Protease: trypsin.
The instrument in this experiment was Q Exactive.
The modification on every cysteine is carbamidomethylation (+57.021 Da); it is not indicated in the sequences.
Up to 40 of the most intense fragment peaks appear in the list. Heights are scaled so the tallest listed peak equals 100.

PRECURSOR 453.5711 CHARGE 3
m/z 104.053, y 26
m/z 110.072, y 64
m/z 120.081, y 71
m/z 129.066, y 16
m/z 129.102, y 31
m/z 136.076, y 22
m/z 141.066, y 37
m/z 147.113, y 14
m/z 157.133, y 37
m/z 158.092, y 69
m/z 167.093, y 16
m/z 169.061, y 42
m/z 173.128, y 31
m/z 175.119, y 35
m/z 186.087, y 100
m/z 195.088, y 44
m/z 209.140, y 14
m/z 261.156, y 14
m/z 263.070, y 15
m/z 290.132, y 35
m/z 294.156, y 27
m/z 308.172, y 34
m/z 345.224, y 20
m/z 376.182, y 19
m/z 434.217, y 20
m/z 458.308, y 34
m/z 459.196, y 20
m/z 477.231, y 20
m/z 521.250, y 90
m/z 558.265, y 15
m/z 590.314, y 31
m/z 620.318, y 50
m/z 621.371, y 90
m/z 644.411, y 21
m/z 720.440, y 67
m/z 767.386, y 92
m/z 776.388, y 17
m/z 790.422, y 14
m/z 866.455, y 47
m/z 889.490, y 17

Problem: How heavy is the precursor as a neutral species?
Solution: 1357.691 Da, which is the difference m/z − 1.00728 multiplied by 3.

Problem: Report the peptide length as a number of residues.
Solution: A total of 12 residues.

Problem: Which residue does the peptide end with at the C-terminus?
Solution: R (arginine).

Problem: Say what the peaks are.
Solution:
104.053 → immonium M
110.072 → immonium H
120.081 → immonium F
158.092 → a_2
167.093 → GH-CO internal
169.061 → b_2-NH3
175.119 → y_1
186.087 → b_2
195.088 → GH internal
294.156 → GHV internal
308.172 → LGH internal
434.217 → y_3
521.250 → y_4
620.318 → y_5
767.386 → y_6
866.455 → y_7

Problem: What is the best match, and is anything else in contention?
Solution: NALGHVFVSQMR, 99%
Likely interfering peptide: GQVYILGR, 2+, precursor 453.26. Ions: y_3 345.224, y_4 458.308, y_5 621.371, y_6 720.440